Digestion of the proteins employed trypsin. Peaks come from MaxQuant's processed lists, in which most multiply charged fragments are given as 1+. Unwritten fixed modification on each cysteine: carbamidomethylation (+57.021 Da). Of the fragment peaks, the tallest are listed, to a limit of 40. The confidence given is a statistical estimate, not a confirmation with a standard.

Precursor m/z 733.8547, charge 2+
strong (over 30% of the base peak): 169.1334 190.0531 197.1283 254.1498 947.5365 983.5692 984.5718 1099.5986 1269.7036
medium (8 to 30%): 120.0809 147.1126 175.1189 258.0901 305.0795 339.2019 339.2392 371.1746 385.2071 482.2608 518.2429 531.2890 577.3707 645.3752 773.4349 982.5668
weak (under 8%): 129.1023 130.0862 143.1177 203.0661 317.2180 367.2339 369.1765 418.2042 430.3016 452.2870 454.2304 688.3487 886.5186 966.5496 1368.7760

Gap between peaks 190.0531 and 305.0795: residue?
That is a gap of 115.0264, so it matches aspartate (D) (residue mass 115.0269).

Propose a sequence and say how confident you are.
(ac)-M(ox)DSQPCIFLGIK (99%)

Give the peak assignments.
190.0531 [b1], 947.5365 [y8], 305.0795 [b2], 147.1126 [y1], 120.0809 [immonium F], 577.3707 [y5], 129.1023 [y1-H2O], 430.3016 [y4], 317.2180 [y3], 130.0862 [y1-NH3]

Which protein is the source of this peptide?
Ubiquitin-like protein 7 isoform X1 (LOC118274048, A0A9R0DC52, Spodoptera frugiperda), residues 1 to 12 (shared; other genes: 1).

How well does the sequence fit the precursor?
The theoretical value, m/z 733.8545, yields a relative error of +0.2 ppm.